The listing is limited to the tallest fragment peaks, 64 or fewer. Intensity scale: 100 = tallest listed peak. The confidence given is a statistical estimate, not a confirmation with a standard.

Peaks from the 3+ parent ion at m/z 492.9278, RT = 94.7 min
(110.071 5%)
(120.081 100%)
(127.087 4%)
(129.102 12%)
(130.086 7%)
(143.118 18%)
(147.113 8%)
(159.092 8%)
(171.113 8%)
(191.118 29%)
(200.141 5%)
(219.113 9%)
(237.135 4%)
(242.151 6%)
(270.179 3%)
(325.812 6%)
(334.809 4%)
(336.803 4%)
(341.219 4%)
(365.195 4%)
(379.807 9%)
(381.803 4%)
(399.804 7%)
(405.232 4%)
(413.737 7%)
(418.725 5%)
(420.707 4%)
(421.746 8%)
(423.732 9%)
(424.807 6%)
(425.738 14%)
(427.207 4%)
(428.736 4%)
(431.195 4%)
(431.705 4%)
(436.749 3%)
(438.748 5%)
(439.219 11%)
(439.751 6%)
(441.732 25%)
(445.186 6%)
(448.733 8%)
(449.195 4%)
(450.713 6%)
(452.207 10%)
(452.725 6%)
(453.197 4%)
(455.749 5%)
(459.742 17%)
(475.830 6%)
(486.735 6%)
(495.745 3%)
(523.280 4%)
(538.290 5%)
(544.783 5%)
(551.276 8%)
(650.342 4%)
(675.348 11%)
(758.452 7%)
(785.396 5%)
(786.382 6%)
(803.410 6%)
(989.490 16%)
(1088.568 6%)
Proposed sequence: FAGIVWQHVYEK
Probability correct: 99%
Not ruled out: none
Modifications: none
Elemental formula: C72H101N17O17
From protein: RAC-alpha serine/threonine-protein kinase (AKT1, P31749)
Position in protein: 408-419
Peptide ends: one end was not made by the enzyme
Peak labels:
  147.113 y1
  439.219 y3
  538.290 y4
  675.348 y5
  803.410 y6
  989.490 y7
  1088.568 y8
  544.783 y8++
  219.113 b2
  129.102 y1-H2O
  130.086 y1-NH3
  786.382 y6-NH3
  486.735 y7-NH3++
  785.396 b7-NH3
  191.118 a2
  143.118 int. GI-CO
  171.113 int. GI
  237.135 int. HV
  242.151 int. AGI
  341.219 int. AGIV
  365.195 int. QHV
  452.207 int. WQH
  551.276 int. VWQH
  110.071 Imm-H
  120.081 Imm-F
  159.092 Imm-W

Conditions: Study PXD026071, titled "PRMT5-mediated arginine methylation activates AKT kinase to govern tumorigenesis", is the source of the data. The biological material was derived from Homo sapiens. Sample details: strain: HEK293T; material: cells; genotype: HA-AKT1 overexpression; time: 48 h post transfection; extract: HA immunoprecipitation, AKT1 gel band. Proteolysis: trypsin. Instrument = Orbitrap Fusion Lumos; fragmentation = HCD.